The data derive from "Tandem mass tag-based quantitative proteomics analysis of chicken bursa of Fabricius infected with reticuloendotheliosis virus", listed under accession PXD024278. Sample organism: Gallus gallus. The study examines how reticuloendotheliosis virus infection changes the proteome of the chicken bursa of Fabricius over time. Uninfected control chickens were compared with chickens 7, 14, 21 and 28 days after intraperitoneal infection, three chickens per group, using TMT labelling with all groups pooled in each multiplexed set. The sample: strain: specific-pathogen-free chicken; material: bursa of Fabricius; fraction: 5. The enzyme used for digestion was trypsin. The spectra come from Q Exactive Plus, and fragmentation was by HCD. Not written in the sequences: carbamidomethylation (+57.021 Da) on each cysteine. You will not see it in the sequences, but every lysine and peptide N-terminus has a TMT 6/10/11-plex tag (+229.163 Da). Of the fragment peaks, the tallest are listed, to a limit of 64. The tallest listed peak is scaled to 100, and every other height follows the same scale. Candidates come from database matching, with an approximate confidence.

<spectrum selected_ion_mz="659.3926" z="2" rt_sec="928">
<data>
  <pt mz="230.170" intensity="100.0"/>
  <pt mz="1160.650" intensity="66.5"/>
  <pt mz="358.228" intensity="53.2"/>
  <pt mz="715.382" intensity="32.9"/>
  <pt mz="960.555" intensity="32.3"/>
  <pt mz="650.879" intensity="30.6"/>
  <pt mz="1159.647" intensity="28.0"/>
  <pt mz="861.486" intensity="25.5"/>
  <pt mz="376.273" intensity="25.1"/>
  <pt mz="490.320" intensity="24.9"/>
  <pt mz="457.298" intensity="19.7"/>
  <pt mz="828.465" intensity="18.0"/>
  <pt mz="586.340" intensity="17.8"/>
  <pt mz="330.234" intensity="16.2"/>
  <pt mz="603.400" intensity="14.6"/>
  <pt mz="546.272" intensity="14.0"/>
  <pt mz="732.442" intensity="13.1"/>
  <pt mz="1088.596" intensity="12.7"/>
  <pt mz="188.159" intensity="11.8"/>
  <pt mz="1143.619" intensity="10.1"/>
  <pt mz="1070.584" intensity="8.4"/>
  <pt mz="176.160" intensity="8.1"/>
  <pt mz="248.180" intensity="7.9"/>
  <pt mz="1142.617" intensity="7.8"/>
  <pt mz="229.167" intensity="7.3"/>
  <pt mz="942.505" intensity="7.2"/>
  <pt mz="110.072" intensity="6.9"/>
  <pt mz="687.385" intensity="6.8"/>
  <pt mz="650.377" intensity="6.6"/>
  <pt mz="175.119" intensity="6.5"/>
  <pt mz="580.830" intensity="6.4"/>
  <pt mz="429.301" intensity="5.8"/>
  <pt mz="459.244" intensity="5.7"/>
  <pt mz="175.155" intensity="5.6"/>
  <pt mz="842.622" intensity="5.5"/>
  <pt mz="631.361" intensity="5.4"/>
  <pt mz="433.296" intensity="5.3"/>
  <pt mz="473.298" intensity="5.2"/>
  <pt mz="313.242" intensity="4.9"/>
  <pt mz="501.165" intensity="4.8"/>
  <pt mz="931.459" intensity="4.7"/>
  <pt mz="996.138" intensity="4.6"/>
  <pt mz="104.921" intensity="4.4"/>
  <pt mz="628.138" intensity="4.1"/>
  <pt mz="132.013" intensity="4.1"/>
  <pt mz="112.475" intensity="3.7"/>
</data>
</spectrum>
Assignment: QVEELNK (confidence 0.99)
PTMs: only the fixed ones
Chemical formula: C52[13C]8H102N12[15N]2O18
Calculated monoisotopic mass: 1316.7706 Da
Matched intensity: 63%
Backbone bonds with an ion: 6 of 6
Precursor neutral mass: 1316.771 Da
Order taken from the database: none
Matched peaks:
230.170: intact tag
358.228: b1
715.382: b4
960.555: y6
650.879: precursor-17^2+
861.486: y5
376.273: y1
490.320: y2
457.298: b2
828.465: b5
586.340: b3
330.234: a1
603.400: y3
732.442: y4
942.505: b6
687.385: a4
650.377: precursor-18^2+
429.301: a2
473.298: y2-17